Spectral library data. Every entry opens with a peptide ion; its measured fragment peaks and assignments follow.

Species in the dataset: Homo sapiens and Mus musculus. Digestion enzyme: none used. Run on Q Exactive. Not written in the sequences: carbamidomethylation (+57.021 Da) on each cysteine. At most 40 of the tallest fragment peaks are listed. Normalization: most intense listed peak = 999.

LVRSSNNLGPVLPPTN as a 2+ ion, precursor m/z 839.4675
101.071=12
102.055=13
120.080=15
126.055=13
129.102=31
133.060=16 = y1
169.133=19
178.053=27
183.149=11
195.112=12 = internal-PP
199.108=31 = internal-PT
210.024=12
234.108=17 = y2
296.160=45 = internal-PPT
314.136=11 = y3-NH3
314.169=28
331.160=101 = y3
369.260=12 = b3
410.203=33 = y4-H2O
411.186=231 = y4-NH3
428.213=999 = y4
519.787=17 = b10^2+
541.296=49 = y5
555.320=22
771.401=21
823.246=16
856.492=26 = a8
884.498=37 = b8
885.483=20
941.510=82 = b9
1109.635=79 = a11
1136.649=14
1137.635=147 = b11
1206.701=16
1222.726=456 = a12
1224.721=33
1234.696=12
1250.721=822 = b12
1677.309=24
1677.877=28
Match confidence: 99%

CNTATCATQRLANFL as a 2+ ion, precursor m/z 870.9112
120.081=230 = imm F
133.043=252 = a1
184.071=102
230.059=192
234.123=218 = internal-NF-CO
258.053=157 = b2-NH3
262.118=205 = internal-NF
275.080=554 = b2
279.169=204 = y2
358.117=280 = b3-H2O
359.099=117 = b3-NH3
376.127=423 = b3
402.142=90
429.154=180 = b4-H2O
447.164=118 = b4
530.200=89 = b5-H2O
733.434=209 = y6
861.491=141 = y7
915.441=82
962.538=422 = y8
1016.505=138
1033.570=433 = y9
1147.458=103 = b10-NH3
1164.492=255 = b10
1176.585=75 = y10-NH3
1188.570=86
1193.605=747 = y10
1249.584=212
1277.593=220
1294.651=999 = y11
1320.618=144 = a12
1348.613=460 = b12
1365.691=546 = y12
1427.617=84
1445.626=127 = b13-NH3
1448.726=74 = y13-H2O
1462.647=183 = b13
1466.740=232 = y13
1609.720=92 = b14
1704.770=72
Match confidence: 99%

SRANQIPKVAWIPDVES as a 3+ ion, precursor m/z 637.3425
102.055=157 = imm E
106.050=156 = y1
110.071=82
120.080=353
129.102=209
136.075=57
159.091=84 = imm W
178.052=146
199.070=71
201.122=53 = internal-VE-CO
213.086=397 = internal-PD
217.081=406 = y2-H2O
226.153=60 = internal-PK
229.117=73 = internal-VE
235.090=67 = y2
258.123=80 = internal-AW
284.158=51
312.153=183 = internal-PDV
441.196=155 = internal-PDVE
546.237=110 = y5
557.276=200 = b5
582.336=138 = internal-PKVAW
642.366=264 = a6
670.358=999 = b6
695.420=398 = internal-PKVAWI
767.367=66
784.428=56
839.881=64
895.502=74 = b8
994.561=87 = b9
1065.601=124 = b10
1133.674=61
1223.703=130
1251.692=144 = b11
1320.772=66
1336.775=345 = a12
1364.774=361 = b12
1531.688=234
1576.844=697 = b14
1675.905=80 = b15
Match confidence: 99%